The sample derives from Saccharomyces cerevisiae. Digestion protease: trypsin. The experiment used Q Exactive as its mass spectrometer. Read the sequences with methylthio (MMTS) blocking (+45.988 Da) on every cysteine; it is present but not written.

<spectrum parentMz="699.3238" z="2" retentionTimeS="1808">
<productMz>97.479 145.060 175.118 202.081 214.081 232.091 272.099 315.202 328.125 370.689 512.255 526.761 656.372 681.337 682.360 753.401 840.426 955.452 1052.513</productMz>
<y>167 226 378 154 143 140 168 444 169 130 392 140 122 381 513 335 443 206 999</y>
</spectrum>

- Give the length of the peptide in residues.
  It has 14 residues.

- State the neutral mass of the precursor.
  1396.633 Da, calculated as (m/z − 1.00728) × 2.

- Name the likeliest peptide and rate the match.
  {"SGSNPDSAAVEHAR": "very strong, 99%"}

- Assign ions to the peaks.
  1052.513 -> y_10, 682.360 -> y_6, 840.426 -> y_8, 512.255 -> y_4, 175.118 -> y_1, 753.401 -> y_7, 145.060 -> b_2, 955.452 -> y_9, 328.125 -> b_4-H2O, 202.081 -> int. SN, 214.081 -> b_3-H2O, 232.091 -> b_3, 526.761 -> y_10++

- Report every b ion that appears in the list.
  b2 and b3.

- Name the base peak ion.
  m/z 1052.513 = y_10; the last 10 residues (PDSAAVEHAR), charge 1+.